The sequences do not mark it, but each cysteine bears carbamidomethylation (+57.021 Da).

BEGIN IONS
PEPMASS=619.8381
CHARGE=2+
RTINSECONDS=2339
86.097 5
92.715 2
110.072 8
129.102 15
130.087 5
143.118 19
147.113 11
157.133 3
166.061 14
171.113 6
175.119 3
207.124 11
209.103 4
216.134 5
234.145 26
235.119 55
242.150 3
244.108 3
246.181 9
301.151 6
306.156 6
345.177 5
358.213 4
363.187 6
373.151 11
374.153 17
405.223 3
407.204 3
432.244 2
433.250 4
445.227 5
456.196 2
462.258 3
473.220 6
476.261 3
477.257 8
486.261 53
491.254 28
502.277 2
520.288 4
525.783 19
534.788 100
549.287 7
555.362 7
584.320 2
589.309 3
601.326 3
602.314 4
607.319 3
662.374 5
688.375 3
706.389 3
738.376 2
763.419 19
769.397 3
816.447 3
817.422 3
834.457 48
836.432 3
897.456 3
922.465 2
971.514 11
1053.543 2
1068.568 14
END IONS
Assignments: 147.113 y1; 234.145 y2; 363.187 y3; 462.258 y4; 549.287 y5; 662.374 y6; 763.419 y7; 834.457 y8; 971.514 y9; 486.261 y9++; 1068.568 y10; 534.788 y10++; 584.320 y11++; 171.113 b2; 405.223 b4; 476.261 b5; 129.102 y1-H2O; 130.087 y1-NH3; 216.134 y2-H2O; 345.177 y3-H2O; 445.227 y4-NH3; 816.447 y8-H2O; 817.422 y8-NH3; 477.257 y9-H2O++; 525.783 y10-H2O++; 143.118 a2; 207.124 internal PH-CO; 209.103 internal HA; 235.119 internal PH; 306.156 internal PHA; 407.204 internal PHAT; 520.288 internal PHATL; 607.319 internal PHATLS; 86.097 Imm-L/I; 110.072 Imm-H
Peptide call: AVPHATLSVESK, probability 0.99
Elemental formula: C54H91N15O18; Calculated monoisotopic mass: 1237.6667 Da; Matched intensity: 76%; Bonds covered: 11 of 11; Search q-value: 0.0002; Source protein: Putative DnaK suppressor protein (PBR_2044, D8DWL0); Location: 111-122; Protein's organism: Segatella baroniae; Precursor neutral mass: 1237.662 Da; Order taken from the database: none

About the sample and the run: The analysed material came from Segatella baroniae B14. The sample: strain: B14; material: cells; medium: M2-B. Digestion enzyme: trypsin. Spectra were recorded on Q Exactive HF using HCD fragmentation.